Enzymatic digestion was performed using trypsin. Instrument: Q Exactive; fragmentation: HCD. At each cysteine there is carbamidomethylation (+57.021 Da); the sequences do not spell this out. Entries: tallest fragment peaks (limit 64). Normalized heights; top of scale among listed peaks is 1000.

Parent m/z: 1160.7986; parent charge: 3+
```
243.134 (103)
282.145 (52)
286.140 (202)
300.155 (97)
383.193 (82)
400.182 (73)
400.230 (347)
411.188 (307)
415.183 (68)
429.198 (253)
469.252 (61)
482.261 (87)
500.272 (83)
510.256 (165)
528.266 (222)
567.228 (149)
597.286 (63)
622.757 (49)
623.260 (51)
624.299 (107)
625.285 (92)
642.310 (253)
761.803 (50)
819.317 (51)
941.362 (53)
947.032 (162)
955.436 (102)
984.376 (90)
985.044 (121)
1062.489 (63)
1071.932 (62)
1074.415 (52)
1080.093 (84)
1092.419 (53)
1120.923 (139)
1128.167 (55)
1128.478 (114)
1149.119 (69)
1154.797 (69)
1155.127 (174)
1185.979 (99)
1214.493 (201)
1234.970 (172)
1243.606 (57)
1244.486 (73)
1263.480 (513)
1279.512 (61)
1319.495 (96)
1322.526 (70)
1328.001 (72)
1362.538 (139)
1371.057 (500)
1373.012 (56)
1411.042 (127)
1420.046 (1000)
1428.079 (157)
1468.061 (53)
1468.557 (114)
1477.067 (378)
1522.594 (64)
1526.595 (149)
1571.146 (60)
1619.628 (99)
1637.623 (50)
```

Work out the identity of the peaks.
b2	243.134
b3-H2O	282.145
internal-GEV	286.140
b3	300.155
internal-GEVN	400.182
y3	400.230
b4-H2O	411.188
b4	429.198
y4-H3PO4	469.252
a5	500.272
b5-H2O	510.256
b5	528.266
y4	567.228
y9++	622.757
y9++ iso1	623.260
b6-H2O	624.299
b6-NH3	625.285
b6	642.310
y11++	761.803
y12++	819.317
b9	955.436
y15++	984.376
y18-H3PO4++	1071.932
y28+++	1080.093
y17++	1092.419
y18++	1120.923
parent-H2O+++	1154.797
parent-NH3+++	1155.127
y20-H3PO4++	1185.979
y21-H3PO4++	1214.493
y20++	1234.970
y21++	1263.480
y22-NH3++	1319.495
y23-H3PO4++	1322.526
y22++	1328.001
y24-H3PO4++	1371.057
y24-H2O++	1411.042
y24++	1420.046
y25-H3PO4++	1428.079
y25-H2O++	1468.061
y25-NH3++	1468.557
y25++	1477.067
y11	1522.594
y26++	1526.595
y28++	1619.628
y12	1637.623

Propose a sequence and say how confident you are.
EIGEVNPSEGPMGSESQDDYDNYERDS[+79.9663]PQR (confidence 0.99)